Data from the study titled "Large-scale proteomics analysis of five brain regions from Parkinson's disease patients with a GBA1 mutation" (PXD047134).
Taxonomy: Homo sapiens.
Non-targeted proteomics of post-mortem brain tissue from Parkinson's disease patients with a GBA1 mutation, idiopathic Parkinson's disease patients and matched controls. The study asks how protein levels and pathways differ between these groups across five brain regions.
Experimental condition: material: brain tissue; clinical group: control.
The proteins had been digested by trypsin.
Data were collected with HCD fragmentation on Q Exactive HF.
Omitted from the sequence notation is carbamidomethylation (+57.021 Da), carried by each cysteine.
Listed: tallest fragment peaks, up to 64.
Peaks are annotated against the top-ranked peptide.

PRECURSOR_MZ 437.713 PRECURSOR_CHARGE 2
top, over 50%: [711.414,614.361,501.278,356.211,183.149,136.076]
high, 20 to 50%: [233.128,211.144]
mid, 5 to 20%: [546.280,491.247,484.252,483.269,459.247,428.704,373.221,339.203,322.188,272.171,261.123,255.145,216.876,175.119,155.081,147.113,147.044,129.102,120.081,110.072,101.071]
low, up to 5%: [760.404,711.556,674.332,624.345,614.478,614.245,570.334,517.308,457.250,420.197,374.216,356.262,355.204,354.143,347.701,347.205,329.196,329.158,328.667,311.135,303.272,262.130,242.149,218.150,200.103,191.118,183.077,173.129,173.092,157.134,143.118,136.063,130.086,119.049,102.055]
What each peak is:
| m/z | ion |
|---|---|
| 175.119 | y1 |
| 322.188 | y2 |
| 459.247 | y3 |
| 546.280 | y4 |
| 674.332 | y5 |
| 328.667 | y5-H2O^2 |
| 329.158 | y5-NH3^2 |
| 183.077 | b2-H2O |
| 311.135 | b3-H2O |
| 102.055 | a1 |
| 173.092 | a2 |
| 428.704 | p-H2O^2 |
| 101.071 | imm. Q |
| 110.072 | imm. H |
| 120.081 | imm. F |
Likeliest peptide: EAQSHFR
Confidence: more likely than not, 80%
Next best: something unlisted (less likely, 20%)
Measured neutral mass: 873.411 Da